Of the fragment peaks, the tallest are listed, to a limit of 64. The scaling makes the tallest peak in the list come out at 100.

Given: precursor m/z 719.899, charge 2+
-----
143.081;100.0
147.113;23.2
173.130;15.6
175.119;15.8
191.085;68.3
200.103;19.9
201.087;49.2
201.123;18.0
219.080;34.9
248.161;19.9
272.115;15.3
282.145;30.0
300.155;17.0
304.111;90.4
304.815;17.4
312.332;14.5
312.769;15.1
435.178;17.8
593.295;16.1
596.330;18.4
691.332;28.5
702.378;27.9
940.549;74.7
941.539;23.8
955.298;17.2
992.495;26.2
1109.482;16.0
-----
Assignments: 147.11 y1, 248.16 y2, 940.55 y9, 201.09 b2, 300.16 b3, 282.15 b3-H2O
Leading candidate: EAVAQPGLTVQPTK
Posterior probability: 90%
Mods: none
Theoretical neutral mass: 1437.7827 Da
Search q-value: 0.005
Protein match: Tetratricopeptide repeat, ankyrin repeat and coiled-coil containing 1 (TANC1, G3X6E6)
Protein positions: 1519-1532
Taxon: Bos taurus
Neutral mass: 1437.783 Da

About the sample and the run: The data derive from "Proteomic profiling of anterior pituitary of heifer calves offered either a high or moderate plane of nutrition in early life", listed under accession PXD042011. The sample was obtained from Bos taurus. Sample conditions: material: anterior pituitary; time: 21 weeks of age. Protein cleavage by trypsin. The measurements used Q Exactive HF as the mass spectrometer and HCD for fragmentation.